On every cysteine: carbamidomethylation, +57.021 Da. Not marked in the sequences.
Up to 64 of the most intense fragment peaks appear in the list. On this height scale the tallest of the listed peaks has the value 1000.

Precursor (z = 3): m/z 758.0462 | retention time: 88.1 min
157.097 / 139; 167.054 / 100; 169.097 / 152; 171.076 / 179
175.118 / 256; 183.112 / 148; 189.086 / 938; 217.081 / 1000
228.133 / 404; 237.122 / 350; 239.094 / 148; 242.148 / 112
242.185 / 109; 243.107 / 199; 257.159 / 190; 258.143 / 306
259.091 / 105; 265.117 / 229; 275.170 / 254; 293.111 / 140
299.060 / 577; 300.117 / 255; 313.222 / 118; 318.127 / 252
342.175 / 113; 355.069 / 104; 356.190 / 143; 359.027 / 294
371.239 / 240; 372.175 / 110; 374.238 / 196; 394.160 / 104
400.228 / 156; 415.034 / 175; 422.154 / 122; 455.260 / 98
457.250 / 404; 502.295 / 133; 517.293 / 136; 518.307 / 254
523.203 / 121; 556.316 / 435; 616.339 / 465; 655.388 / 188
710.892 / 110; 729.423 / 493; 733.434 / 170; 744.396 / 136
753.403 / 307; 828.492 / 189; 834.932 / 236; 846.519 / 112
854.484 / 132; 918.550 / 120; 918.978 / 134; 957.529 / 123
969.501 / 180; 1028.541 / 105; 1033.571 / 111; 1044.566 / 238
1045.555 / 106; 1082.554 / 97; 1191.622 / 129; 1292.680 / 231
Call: SETYEELKTFSEVLNQVQK
Reliability: secure, 99%
Lower-ranked matches: none in contention
Chemical formula: C100H158N24O36
Calculated mass: 2271.1271 Da
Precursor mass error: -4.5 ppm
Intensity explained: 47%
Source protein: Carboxy-terminal-processing protease (ctpA, A0A0K2GG72)
Taxon: Nitrospira moscoviensis
Neutral mass: 2271.117 Da
Residues the ladder does not order: S1-E2, Y4-L7, Q18-K19
Annotation: 189.09 a2; 217.08 b2; 257.16 y2-18; 258.14 y2-17; 275.17 y2; 300.12 b3-18; 318.13 b3; 342.18 internal NQV; 356.19 internal LNQ; 372.18 internal EEL; 374.24 y3; 394.16 internal ETY; 422.15 internal YEE; 455.26 internal VLNQ; 502.30 y4; 523.20 internal ETYE; 616.34 y5; 710.89 y12(2+); 729.42 y6; 828.49 y7; 957.53 y8; 969.50 y16-17(2+); 1028.54 y17(2+); 1044.57 y9; 1191.62 y10; 1292.68 y11

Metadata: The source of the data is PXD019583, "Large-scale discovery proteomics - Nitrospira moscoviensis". Sample: Nitrospira moscoviensis. Sample conditions: run type: fraction series; strain: M-1; genome: NZ_CP011801.1; material: cells; medium: NOB mineral salts medium with nitrite; setting: membrane bioreactor, steady state; extract: soluble protein fraction, high pH reversed-phase fractionated; fraction: high pH fraction 6. The peptides come from proteins digested with trypsin. Instrument = Q Exactive.